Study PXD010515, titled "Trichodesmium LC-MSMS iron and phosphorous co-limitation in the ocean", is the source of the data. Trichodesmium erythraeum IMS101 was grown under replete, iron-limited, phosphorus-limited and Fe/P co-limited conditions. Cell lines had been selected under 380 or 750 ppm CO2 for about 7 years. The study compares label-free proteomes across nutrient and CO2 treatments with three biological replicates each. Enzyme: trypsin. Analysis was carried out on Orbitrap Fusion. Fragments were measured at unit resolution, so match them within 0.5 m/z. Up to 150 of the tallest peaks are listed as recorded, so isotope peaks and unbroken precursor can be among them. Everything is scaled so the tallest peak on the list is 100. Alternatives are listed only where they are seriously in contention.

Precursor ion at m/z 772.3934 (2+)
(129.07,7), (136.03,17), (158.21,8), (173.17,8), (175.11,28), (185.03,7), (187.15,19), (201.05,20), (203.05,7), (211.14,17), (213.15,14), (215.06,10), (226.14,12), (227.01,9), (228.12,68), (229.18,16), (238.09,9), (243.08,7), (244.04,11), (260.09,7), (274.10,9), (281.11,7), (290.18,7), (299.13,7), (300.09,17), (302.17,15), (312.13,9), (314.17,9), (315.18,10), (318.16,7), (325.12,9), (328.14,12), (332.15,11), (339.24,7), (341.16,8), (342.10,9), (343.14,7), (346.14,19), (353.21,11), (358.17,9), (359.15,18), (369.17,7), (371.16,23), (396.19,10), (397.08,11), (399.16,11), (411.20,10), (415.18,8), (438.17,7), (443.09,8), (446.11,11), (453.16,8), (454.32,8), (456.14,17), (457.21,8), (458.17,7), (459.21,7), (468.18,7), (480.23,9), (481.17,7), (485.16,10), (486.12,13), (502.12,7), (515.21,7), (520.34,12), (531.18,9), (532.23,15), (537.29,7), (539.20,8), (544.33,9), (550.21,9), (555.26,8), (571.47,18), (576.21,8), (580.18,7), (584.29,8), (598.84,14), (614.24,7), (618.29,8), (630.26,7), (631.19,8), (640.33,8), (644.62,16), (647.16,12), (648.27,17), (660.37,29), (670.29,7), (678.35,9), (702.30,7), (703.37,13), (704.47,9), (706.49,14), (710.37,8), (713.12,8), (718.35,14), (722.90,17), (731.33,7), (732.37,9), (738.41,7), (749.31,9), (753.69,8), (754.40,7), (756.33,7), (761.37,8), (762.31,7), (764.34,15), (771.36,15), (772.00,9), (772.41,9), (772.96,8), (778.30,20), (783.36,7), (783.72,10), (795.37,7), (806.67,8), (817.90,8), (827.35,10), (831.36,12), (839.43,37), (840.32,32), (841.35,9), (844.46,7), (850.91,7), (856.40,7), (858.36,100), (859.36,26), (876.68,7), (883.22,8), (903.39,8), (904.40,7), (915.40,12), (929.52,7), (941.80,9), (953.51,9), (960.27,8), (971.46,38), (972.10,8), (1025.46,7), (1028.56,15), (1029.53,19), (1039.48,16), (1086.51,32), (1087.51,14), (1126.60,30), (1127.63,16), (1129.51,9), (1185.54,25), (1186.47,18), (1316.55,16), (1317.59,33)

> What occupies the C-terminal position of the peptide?
R, that is, arginine.

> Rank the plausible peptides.
VQMVDLPLGATEDR (0.99)

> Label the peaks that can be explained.
175.11 y1+, 211.14 b2-NH3+, 228.12 b2+, 290.18 y2+, 341.16 b3-H2O+, 342.10 b3-NH3+, 359.15 b3+, 458.17 b4+, 502.12 y4-H2O+, 520.34 y4+, 555.26 b5-H2O+, 630.26 y6-H2O+, 631.19 y6-NH3+, 648.27 y6+, 722.90 y13++, 761.37 y7+, 783.36 b7+, 858.36 y8+, 859.36 y8+ isotope, 953.51 b9+, 971.46 y9+, 1086.51 y10+, 1087.51 y10+ isotope, 1185.54 y11+, 1186.47 y11+ isotope, 1316.55 y12+

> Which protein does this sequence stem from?
Mg-protoporphyrin IX chelatase (Tery_3622, Q10YI2), residues 153 to 166.

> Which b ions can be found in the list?
b2, b3, b4, b7 and b9.